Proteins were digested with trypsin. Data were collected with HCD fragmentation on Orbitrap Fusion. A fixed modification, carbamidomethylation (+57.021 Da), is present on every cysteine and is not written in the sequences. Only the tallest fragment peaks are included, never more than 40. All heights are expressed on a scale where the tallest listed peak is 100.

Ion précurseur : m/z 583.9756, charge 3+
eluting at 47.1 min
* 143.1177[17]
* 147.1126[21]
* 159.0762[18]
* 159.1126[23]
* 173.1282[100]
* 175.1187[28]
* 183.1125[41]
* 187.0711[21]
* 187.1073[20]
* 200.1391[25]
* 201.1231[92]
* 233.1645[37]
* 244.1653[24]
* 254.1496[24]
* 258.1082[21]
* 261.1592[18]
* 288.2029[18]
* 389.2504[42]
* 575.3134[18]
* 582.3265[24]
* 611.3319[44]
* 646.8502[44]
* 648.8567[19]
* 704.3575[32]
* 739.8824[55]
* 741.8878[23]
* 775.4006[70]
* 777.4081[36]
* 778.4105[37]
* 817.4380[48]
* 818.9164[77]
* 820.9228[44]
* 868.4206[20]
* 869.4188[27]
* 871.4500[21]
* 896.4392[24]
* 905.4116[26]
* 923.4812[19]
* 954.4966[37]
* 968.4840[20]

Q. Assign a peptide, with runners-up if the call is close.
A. ISAGEAGPLHLEADLTR
Conf.: 99%

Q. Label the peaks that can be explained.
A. SA internal = 159.0762; a2 = 173.1282; y1 = 175.1187; b2-H2O = 183.1125; GE internal = 187.0711; b2 = 201.1231; a3 = 244.1653; b3-H2O = 254.1496; AGE internal = 258.1082; y3 = 389.2504; y5 = 575.3134; y11++ = 611.3319; y12++ = 646.8502; y6 = 704.3575; y14++ = 739.8824; y15++ = 775.4006; b9-H2O = 778.4105; y7 = 817.4380; y16++ = 818.9164; y8 = 954.4966

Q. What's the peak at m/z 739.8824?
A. m/z 739.8824 is labelled y14++, which refers to the last 14 residues (GEAGPLHLEADLTR), charge 2+.

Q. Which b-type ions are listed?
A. b2.

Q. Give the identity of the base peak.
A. m/z 173.1282 is due to a2, that is, the first 2 residues (IS), charge 1+, minus CO.

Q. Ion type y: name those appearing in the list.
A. y1, y3, y5, y6, y7, y8, y11, y12, y14, y15 and y16.